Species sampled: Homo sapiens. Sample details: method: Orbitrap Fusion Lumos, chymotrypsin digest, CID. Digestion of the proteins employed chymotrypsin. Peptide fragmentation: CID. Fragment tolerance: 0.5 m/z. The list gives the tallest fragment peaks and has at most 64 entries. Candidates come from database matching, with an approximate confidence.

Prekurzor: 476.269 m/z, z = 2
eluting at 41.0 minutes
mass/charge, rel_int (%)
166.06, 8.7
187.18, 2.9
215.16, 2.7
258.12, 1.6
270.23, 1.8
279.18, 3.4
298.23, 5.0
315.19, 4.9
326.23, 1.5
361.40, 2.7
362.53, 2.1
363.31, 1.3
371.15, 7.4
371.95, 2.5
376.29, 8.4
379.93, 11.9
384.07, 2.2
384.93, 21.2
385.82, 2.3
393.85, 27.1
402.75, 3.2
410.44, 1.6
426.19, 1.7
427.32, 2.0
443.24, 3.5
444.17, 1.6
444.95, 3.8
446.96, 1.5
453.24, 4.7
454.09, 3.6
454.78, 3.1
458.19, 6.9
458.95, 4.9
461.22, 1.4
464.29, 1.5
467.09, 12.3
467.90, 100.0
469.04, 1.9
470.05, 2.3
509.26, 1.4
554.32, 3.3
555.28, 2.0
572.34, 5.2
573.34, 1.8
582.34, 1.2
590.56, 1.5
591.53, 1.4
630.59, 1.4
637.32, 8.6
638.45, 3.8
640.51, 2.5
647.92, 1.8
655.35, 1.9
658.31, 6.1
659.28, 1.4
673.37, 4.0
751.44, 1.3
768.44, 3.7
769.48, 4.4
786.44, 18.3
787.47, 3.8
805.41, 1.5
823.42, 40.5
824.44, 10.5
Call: KWKETLF
Estimated confidence: very strong
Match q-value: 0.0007
From protein: Inter-alpha-trypsin inhibitor heavy chain H4 (ITIH4, Q14624)
Location: 813-819
Measured neutral mass: 950.523 Da
Residues whose order the peaks leave open: none
Fragment matches:
166.06 → y1
279.18 → y2
298.23 → b2-NH3
315.19 → b2
384.93 → b6-H2O++
393.85 → b6++
443.24 → b3
467.09 → parent-H2O++
554.32 → b4-H2O
572.34 → b4
573.34 → b4 13C
637.32 → y5
638.45 → y5 13C
673.37 → b5
768.44 → b6-H2O
769.48 → b6-NH3
786.44 → b6
787.47 → b6 13C
823.42 → y6
824.44 → y6 13C